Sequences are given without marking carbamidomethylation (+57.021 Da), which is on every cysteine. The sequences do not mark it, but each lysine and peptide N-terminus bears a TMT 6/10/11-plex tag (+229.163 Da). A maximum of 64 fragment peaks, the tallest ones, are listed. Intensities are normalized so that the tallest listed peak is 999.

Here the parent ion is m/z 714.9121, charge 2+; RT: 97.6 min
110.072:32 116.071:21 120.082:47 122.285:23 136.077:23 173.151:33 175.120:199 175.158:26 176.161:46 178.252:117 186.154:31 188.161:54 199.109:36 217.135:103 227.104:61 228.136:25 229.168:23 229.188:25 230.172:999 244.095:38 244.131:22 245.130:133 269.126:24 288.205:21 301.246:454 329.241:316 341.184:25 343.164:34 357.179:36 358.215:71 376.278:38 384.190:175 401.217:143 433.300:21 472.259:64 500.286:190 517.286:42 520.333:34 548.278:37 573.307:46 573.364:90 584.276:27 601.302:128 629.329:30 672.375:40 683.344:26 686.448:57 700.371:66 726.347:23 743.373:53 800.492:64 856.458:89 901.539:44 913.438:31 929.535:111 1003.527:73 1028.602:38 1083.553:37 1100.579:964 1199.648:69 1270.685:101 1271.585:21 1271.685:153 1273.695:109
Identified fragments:
175.12 → y1 +R
401.22 → y3 +PE
500.29 → y4 +V
629.33 → y5 +Q[+0.9840]
743.37 → y6 +N
856.46 → y7 +L
1003.53 → y8 +F
1100.58 → y9 +P
329.24 → b1 +V
573.36 → b3 +PF
686.45 → b4 +L
800.49 → b5 +N
929.54 → b6 +Q[+0.9840]
1028.60 → b7 +V
384.19 → y3-NH3
726.35 → y6-NH3
1083.55 → y9-NH3
301.25 → a1
901.54 → a6
199.11 → int PE-CO
217.14 → int PF-CO
227.10 → int PE
228.14 → int LN
244.10 → int NQ[+0.9840]
245.13 → int PF
343.16 → int NQ[+0.9840]V
357.18 → int LNQ[+0.9840]
358.22 → int PFL
472.26 → int PFLN
601.30 → int PFLNQ[+0.9840]
700.37 → int PFLNQ[+0.9840]V
120.08 → immonium F
230.17 → intact tag
Ranked matches: {"VPFLNQ[+0.9840]VPER": "99%"}
PTMs: deamidation on Q6
Molecular formula: C63[13C]4H106N15[15N]O18
Calculated monoisotopic mass: 1427.7976 Da
Precursor mass error: +8.5 ppm
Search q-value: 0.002
Source protein: Glycolate oxidase iron-sulfur subunit (Dhaf_4384, B8FVI7)
Position in protein: 153-162
Residues the ladder does not order: P8-E9

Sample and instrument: The sample derives from Desulfitobacterium hafniense DCB-2. Protease: trypsin. Instrument: Orbitrap Fusion Lumos (fragmentation by HCD).